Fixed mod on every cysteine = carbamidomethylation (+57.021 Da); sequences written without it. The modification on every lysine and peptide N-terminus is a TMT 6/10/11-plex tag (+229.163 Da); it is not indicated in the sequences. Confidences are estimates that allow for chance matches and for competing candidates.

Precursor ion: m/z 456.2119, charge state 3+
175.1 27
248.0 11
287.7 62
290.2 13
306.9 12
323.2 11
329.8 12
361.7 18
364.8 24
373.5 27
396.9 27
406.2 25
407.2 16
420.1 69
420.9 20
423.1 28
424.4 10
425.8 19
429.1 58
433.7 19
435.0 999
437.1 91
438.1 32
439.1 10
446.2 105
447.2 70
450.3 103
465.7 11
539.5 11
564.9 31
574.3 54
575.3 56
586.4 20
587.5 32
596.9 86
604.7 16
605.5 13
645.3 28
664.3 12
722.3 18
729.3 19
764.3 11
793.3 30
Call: TDEM(+15.99)AHFDR, confident, 99%
Modifications: oxidation on M4 | Formula: C54[13C]4H88N15[15N]O20S | Error: -3.5 ppm | Intensity explained: 32% | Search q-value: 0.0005 | Observed mass: 1365.614 Da | Order not shown by the fragments: T1-D2, F7-D8
Interpreted peaks: y1 175.1, y3 437.1, y4 574.3, y4^2 287.7, y5 645.3, b2 446.2, b3 575.3, b4 722.3, b5 793.3, b8^2 596.9, y3-NH3 420.1, p-H2O^3 450.3, y3+i 438.1

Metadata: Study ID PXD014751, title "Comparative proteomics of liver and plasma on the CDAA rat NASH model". In terms of species, the sample is from Rattus norvegicus. Conditions of this sample: strain: Han Wistar (RjHan:WI); time: 12 weeks on diet; diet: CDAA and CSAA animals mixed in one TMT plex. Proteins were proteolysed with trypsin. Tandem mass spectra were obtained on Orbitrap Fusion Lumos by means of CID fragmentation. Fragment m/z values are accurate only to about 0.5.